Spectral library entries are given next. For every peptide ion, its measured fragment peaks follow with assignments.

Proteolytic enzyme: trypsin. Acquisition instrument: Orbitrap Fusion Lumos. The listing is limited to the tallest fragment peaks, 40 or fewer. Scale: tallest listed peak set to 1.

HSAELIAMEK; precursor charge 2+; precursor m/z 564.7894
mz = 102.055, y = 0.109, assignment = E immonium; mz = 104.053, y = 0.114, assignment = M immonium; mz = 110.071, y = 1.000, assignment = H immonium; mz = 129.102, y = 0.235, assignment = y1-H2O; mz = 130.086, y = 0.190, assignment = y1-NH3; mz = 147.113, y = 0.322, assignment = y1; mz = 157.133, y = 0.130; mz = 169.133, y = 0.099
mz = 173.128, y = 0.225; mz = 175.119, y = 0.109; mz = 201.123, y = 0.115; mz = 204.080, y = 0.164; mz = 212.103, y = 0.145; mz = 215.048, y = 0.155; mz = 225.098, y = 0.422, assignment = b2; mz = 232.075, y = 0.264
mz = 258.144, y = 0.283, assignment = y2-H2O; mz = 276.155, y = 0.174, assignment = y2; mz = 303.111, y = 0.107; mz = 401.201, y = 0.100, assignment = internal SAEL; mz = 407.196, y = 0.177, assignment = y3; mz = 416.213, y = 0.096; mz = 425.178, y = 0.122, assignment = b4; mz = 478.228, y = 0.259, assignment = y4
mz = 538.262, y = 0.223, assignment = b5; mz = 651.346, y = 0.264, assignment = b6; mz = 704.381, y = 0.178; mz = 722.381, y = 0.419, assignment = b7; mz = 731.346, y = 0.185; mz = 758.419, y = 0.193; mz = 819.371, y = 0.215; mz = 853.419, y = 0.128, assignment = b8
mz = 904.479, y = 0.311, assignment = y8; mz = 948.422, y = 0.195; mz = 991.511, y = 0.477, assignment = y9; mz = 1059.459, y = 0.143; mz = 1077.464, y = 0.508; mz = 1110.558, y = 0.500; mz = 1277.577, y = 0.342; mz = 1390.662, y = 0.188
Chance of being right: 0.99

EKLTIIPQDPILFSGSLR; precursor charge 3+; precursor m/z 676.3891
mz = 115.086, y = 0.059; mz = 120.080, y = 0.083, assignment = F immonium; mz = 129.102, y = 0.069; mz = 143.117, y = 0.042; mz = 175.118, y = 0.074, assignment = y1; mz = 183.148, y = 0.193, assignment = internal IP-CO; mz = 211.144, y = 0.098, assignment = internal IP; mz = 215.139, y = 0.047, assignment = internal LT
mz = 226.118, y = 0.167, assignment = internal PQ; mz = 240.133, y = 0.090, assignment = b2-H2O; mz = 244.093, y = 0.046, assignment = internal QD; mz = 258.144, y = 0.080, assignment = b2; mz = 310.211, y = 0.084, assignment = internal LTI-H2O; mz = 324.119, y = 0.060; mz = 324.228, y = 0.052, assignment = internal IIP; mz = 328.220, y = 0.042, assignment = internal LTI
mz = 341.145, y = 0.568, assignment = internal PQD; mz = 353.217, y = 0.053, assignment = b3-H2O; mz = 371.229, y = 0.120, assignment = b3; mz = 423.226, y = 0.049; mz = 432.255, y = 0.157, assignment = y4; mz = 454.226, y = 0.074, assignment = internal IPQD; mz = 484.313, y = 0.046; mz = 495.290, y = 0.041, assignment = y9²⁺
mz = 520.293, y = 0.103; mz = 549.340, y = 0.060; mz = 551.281, y = 0.074, assignment = internal PQDPI; mz = 567.347, y = 0.172, assignment = b5-H2O; mz = 585.366, y = 0.129, assignment = b5; mz = 662.420, y = 0.067; mz = 666.354, y = 0.864, assignment = y6; mz = 670.450, y = 0.064, assignment = a6
mz = 680.434, y = 0.167, assignment = b6-H2O; mz = 698.446, y = 0.230, assignment = b6; mz = 779.439, y = 1.000, assignment = y7; mz = 892.527, y = 0.185, assignment = y8; mz = 989.575, y = 0.836, assignment = y9; mz = 1037.567, y = 0.377; mz = 1104.601, y = 0.208, assignment = y10; mz = 1329.722, y = 0.121, assignment = y12
Chance of being right: 0.99

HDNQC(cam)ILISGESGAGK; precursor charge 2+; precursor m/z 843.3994
mz = 110.071, y = 0.873, assignment = H immonium; mz = 129.102, y = 0.244, assignment = y1-H2O; mz = 130.085, y = 0.091, assignment = y1-NH3; mz = 147.113, y = 0.145, assignment = y1; mz = 181.108, y = 0.115; mz = 186.124, y = 0.131, assignment = y2-H2O; mz = 204.134, y = 0.483, assignment = y2; mz = 253.093, y = 0.733, assignment = b2
mz = 275.171, y = 0.264, assignment = y3; mz = 332.191, y = 0.312, assignment = y4; mz = 349.124, y = 0.223, assignment = b3-H2O; mz = 367.135, y = 0.123, assignment = b3; mz = 419.224, y = 0.569, assignment = y5; mz = 467.197, y = 0.084, assignment = a4; mz = 495.192, y = 0.338, assignment = b4; mz = 512.223, y = 0.083
mz = 548.266, y = 0.084, assignment = y6; mz = 605.288, y = 0.261, assignment = y7; mz = 655.224, y = 0.351, assignment = b5; mz = 677.302, y = 0.090; mz = 692.319, y = 1.000, assignment = y8; mz = 740.318, y = 0.177, assignment = a6; mz = 751.278, y = 0.092, assignment = b6-NH3; mz = 767.309, y = 0.132
mz = 768.307, y = 0.532, assignment = b6; mz = 805.403, y = 0.426, assignment = y9; mz = 853.397, y = 0.166, assignment = a7; mz = 864.370, y = 0.115, assignment = b7-NH3; mz = 881.392, y = 0.706, assignment = b7; mz = 918.487, y = 0.488, assignment = y10; mz = 966.479, y = 0.084, assignment = a8; mz = 994.475, y = 0.412, assignment = b8
mz = 1031.569, y = 0.186, assignment = y11; mz = 1081.500, y = 0.086, assignment = b9; mz = 1191.605, y = 0.213, assignment = y12; mz = 1301.716, y = 0.187; mz = 1318.743, y = 0.152; mz = 1433.702, y = 0.125, assignment = y14; mz = 1522.806, y = 0.257; mz = 1667.770, y = 0.198
Chance of being right: 0.99

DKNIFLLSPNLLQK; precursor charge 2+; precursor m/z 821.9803
mz = 120.081, y = 0.153, assignment = F immonium; mz = 129.102, y = 0.631, assignment = y1-H2O; mz = 147.113, y = 0.150, assignment = y1; mz = 200.140, y = 0.277, assignment = internal NI-CO; mz = 209.092, y = 0.152; mz = 212.103, y = 0.188, assignment = internal PN; mz = 226.119, y = 0.361, assignment = b2-H2O; mz = 227.103, y = 0.159, assignment = b2-NH3
mz = 228.135, y = 0.224, assignment = internal NI; mz = 244.129, y = 0.598, assignment = b2; mz = 257.161, y = 0.151, assignment = y2-H2O; mz = 258.144, y = 0.283, assignment = y2-NH3; mz = 261.159, y = 0.222, assignment = internal IF; mz = 275.171, y = 0.234, assignment = y2; mz = 325.186, y = 0.370, assignment = internal PNL; mz = 340.160, y = 0.215, assignment = b3-H2O
mz = 341.144, y = 0.182, assignment = b3-NH3; mz = 358.171, y = 0.574, assignment = b3; mz = 375.203, y = 0.257, assignment = internal NIF; mz = 384.224, y = 0.245; mz = 388.256, y = 0.203, assignment = y3; mz = 412.221, y = 0.218, assignment = internal LSPN; mz = 438.271, y = 0.163, assignment = internal PNLL; mz = 443.260, y = 0.323, assignment = a4
mz = 454.231, y = 0.144, assignment = b4-NH3; mz = 471.255, y = 0.363, assignment = b4; mz = 485.283, y = 0.147; mz = 525.302, y = 0.237; mz = 566.329, y = 0.186, assignment = internal PNLLQ; mz = 618.325, y = 0.214, assignment = b5; mz = 695.408, y = 0.143, assignment = y6-NH3; mz = 712.435, y = 0.979, assignment = y6
mz = 731.404, y = 0.163, assignment = b6; mz = 799.467, y = 0.973, assignment = y7; mz = 912.546, y = 0.703, assignment = y8; mz = 1025.634, y = 0.366, assignment = y9; mz = 1026.625, y = 0.372; mz = 1172.702, y = 1.000, assignment = y10; mz = 1285.788, y = 0.219, assignment = y11; mz = 1399.830, y = 0.139, assignment = y12
Chance of being right: 0.99

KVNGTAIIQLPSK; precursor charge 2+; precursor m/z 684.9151
mz = 101.107, y = 0.032, assignment = a1; mz = 129.102, y = 0.489, assignment = y1-H2O; mz = 147.113, y = 0.095, assignment = y1; mz = 183.149, y = 0.070; mz = 185.092, y = 0.039, assignment = internal PS; mz = 210.160, y = 0.034, assignment = b2-H2O; mz = 228.170, y = 0.048, assignment = b2; mz = 234.144, y = 0.110, assignment = y2
mz = 242.149, y = 0.057, assignment = internal IQ; mz = 313.186, y = 0.079, assignment = y3-H2O; mz = 326.141, y = 0.041; mz = 331.197, y = 0.708, assignment = y3; mz = 344.155, y = 0.035, assignment = internal NGTA; mz = 355.235, y = 0.042, assignment = internal IIQ; mz = 440.211, y = 0.034; mz = 444.281, y = 0.144, assignment = y4
mz = 457.234, y = 0.053; mz = 553.305, y = 0.061, assignment = b6-H2O; mz = 555.311, y = 0.054, assignment = y5-NH3; mz = 571.319, y = 0.059, assignment = b6; mz = 572.338, y = 0.079, assignment = y5; mz = 656.408, y = 0.047; mz = 675.910, y = 0.051, assignment = prec-H2O²⁺; mz = 698.380, y = 0.050
mz = 780.461, y = 0.033, assignment = b8-NH3; mz = 797.485, y = 0.086, assignment = b8; mz = 798.501, y = 0.105, assignment = y7; mz = 811.468, y = 0.061; mz = 869.543, y = 0.090, assignment = y8; mz = 908.523, y = 0.068, assignment = b9-NH3; mz = 925.544, y = 0.161, assignment = b9; mz = 970.599, y = 0.034, assignment = y9
mz = 1021.614, y = 0.041; mz = 1027.614, y = 0.094, assignment = y10; mz = 1038.627, y = 0.147, assignment = b10; mz = 1141.656, y = 0.248, assignment = y11; mz = 1240.723, y = 0.093, assignment = y12; mz = 1333.770, y = 0.049; mz = 1351.797, y = 0.103; mz = 1368.821, y = 1.000, assignment = prec
Chance of being right: 0.99

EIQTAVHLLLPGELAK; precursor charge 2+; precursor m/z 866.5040
mz = 101.071, y = 0.108, assignment = Q immonium; mz = 129.102, y = 0.114, assignment = y1-H2O; mz = 130.086, y = 0.126, assignment = y1-NH3; mz = 147.113, y = 0.210, assignment = y1; mz = 202.082, y = 0.183; mz = 212.103, y = 0.108; mz = 215.139, y = 0.244, assignment = a2; mz = 218.149, y = 0.216, assignment = y2
mz = 228.098, y = 0.084; mz = 271.103, y = 0.210; mz = 284.123, y = 0.329, assignment = internal PGE; mz = 326.142, y = 0.098; mz = 331.234, y = 0.097, assignment = y3; mz = 353.181, y = 0.094, assignment = b3-H2O; mz = 397.209, y = 0.210, assignment = internal LPGE; mz = 425.212, y = 0.143
mz = 436.221, y = 0.096; mz = 454.230, y = 0.103, assignment = b4-H2O; mz = 468.250, y = 0.110; mz = 525.266, y = 0.207, assignment = b5-H2O; mz = 555.297, y = 0.106; mz = 571.320, y = 0.707; mz = 614.349, y = 1.000, assignment = y6; mz = 727.432, y = 0.303, assignment = y7
mz = 748.468, y = 0.107; mz = 779.402, y = 0.220, assignment = b7; mz = 810.381, y = 0.247; mz = 840.516, y = 0.195, assignment = y8; mz = 892.486, y = 0.240, assignment = b8; mz = 953.600, y = 0.222, assignment = y9; mz = 1005.573, y = 0.370, assignment = b9; mz = 1032.527, y = 0.092
mz = 1090.657, y = 0.531, assignment = y10; mz = 1100.646, y = 0.096, assignment = b10-H2O; mz = 1118.659, y = 0.353, assignment = b10; mz = 1131.575, y = 0.130; mz = 1189.728, y = 0.085, assignment = y11; mz = 1260.762, y = 0.088, assignment = y12; mz = 1471.839, y = 0.107; mz = 1731.999, y = 0.248, assignment = prec
Chance of being right: 0.99